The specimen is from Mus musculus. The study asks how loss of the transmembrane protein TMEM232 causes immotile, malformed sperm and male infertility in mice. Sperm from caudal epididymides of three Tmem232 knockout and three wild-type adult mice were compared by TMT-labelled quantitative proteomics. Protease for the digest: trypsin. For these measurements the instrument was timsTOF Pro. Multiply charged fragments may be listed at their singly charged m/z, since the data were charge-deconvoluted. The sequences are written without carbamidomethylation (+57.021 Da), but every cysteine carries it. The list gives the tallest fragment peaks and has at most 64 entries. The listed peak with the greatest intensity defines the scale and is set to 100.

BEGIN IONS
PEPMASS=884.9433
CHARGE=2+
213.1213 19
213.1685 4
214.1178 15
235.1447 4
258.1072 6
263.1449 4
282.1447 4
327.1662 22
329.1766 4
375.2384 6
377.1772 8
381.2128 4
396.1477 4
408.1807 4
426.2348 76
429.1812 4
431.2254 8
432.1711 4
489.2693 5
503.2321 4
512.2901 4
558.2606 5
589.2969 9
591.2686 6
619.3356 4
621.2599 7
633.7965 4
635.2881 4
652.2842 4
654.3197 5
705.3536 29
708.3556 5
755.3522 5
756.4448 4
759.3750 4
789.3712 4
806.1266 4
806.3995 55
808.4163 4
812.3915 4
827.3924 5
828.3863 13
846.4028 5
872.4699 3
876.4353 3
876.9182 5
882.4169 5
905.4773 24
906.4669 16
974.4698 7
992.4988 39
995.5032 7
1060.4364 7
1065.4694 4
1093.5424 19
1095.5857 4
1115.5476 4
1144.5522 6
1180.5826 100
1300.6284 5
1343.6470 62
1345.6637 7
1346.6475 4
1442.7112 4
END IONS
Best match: [Acetyl]-AVNVYSTSVTSENLSR (high, 99%)
Mods: acetylation on the N-terminus | Chemical formula: C74H121N21O29 | Intensity explained: 68% | Species: Mus musculus | Order not fixed by the main ion series: A1-V2, S11-N13, L14-R16
Peaks accounted for: [(213.1213, "b2"), (214.1178, "int VN"), (327.1662, "b3"), (375.2384, "y3"), (426.2348, "b4"), (432.1711, "int TSEN"), (589.2969, "b5"), (705.3536, "y6"), (759.3750, "b7-H2O"), (789.3712, "y7-NH3"), (806.3995, "y7"), (846.4028, "b8-H2O"), (876.4353, "p-NH3 2+"), (905.4773, "y8"), (992.4988, "y9"), (1093.5424, "y10"), (1180.5826, "y11"), (1343.6470, "y12"), (1442.7112, "y13")]